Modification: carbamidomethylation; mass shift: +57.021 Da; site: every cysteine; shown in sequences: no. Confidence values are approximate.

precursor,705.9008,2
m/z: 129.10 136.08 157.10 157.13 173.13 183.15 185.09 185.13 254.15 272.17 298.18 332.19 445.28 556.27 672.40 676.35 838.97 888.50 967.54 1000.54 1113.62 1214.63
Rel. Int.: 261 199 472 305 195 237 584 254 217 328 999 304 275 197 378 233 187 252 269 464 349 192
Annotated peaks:
mz,ion
298.18,b3
185.09,b2
157.10,a2
1000.54,y9
672.40,y6
1113.62,y10
332.19,y3
445.28,y4
129.10,y1-H2O
Peptide call: SPLLDNVNIINAK - 99%
Modified residues: none
Error: -0.6 ppm
Intensity explained: 57%
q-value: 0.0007
Precursor neutral mass: 1409.787 Da
Residues whose order the peaks leave open: S1-P2, D5-V7, N8-I9, N11-K13

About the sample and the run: Sample details: material: biological traces on historical clothing; extract: SDS-PAGE single band, trypsin digest. enzyme=trypsin. Measured on Orbitrap Astral.